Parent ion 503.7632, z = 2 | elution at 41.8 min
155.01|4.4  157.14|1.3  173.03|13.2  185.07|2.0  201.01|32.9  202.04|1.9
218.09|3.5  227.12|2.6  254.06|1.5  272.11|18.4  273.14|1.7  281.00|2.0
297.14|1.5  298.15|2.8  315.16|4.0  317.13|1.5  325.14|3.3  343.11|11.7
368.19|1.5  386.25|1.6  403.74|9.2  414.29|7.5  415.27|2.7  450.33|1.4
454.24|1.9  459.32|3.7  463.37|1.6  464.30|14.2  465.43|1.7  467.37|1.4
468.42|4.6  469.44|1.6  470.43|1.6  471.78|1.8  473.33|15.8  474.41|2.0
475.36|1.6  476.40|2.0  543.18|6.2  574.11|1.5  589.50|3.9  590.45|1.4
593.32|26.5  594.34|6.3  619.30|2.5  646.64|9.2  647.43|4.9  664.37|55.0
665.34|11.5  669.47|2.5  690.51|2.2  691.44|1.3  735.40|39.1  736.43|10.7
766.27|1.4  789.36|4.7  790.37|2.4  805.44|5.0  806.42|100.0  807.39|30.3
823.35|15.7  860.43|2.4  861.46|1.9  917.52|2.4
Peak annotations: 173.03 a2+ | 201.01 b2+ | 218.09 y2+ | 272.11 b3+ | 315.16 a4+ | 325.14 b4-H2O+ | 343.11 b4+ | 403.74 y8++ | 414.29 b5+ | 415.27 b5+ M+1 | 464.30 y4+ | 465.43 y4+ M+1 | 468.42 y9++ | 543.18 b6+ | 593.32 y5+ | 594.34 y5+ M+1 | 664.37 y6+ | 665.34 y6+ M+1 | 735.40 y7+ | 736.43 y7+ M+1 | 806.42 y8+ | 807.39 y8+ M+1 | 860.43 b9+ | 917.52 y9-H2O+
Proposed peptide: AEAAAEFVAK [very high]
Mass error: -1.3 ppm
Bonds covered: 8 of 9
Protein match: Uncharacterized protein (mhp539, Q600B7)
Residues: 229-238
Species: Mesomycoplasma hyopneumoniae
Order taken from the database: F7-V8

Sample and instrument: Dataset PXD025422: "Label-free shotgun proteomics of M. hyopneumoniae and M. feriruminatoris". The study covers Mesomycoplasma hyopneumoniae 232 and Mycoplasma feriruminatoris. Conditions of this sample: strain: 232; material: cells; medium: Hayflick medium without glucose with 0.5% sodium pyruvate; time: 48 h growth. The sample was digested using trypsin. The measurements used LTQ Orbitrap Velos as the mass spectrometer and CID for fragmentation. Fragment m/z values are accurate only to about 0.5.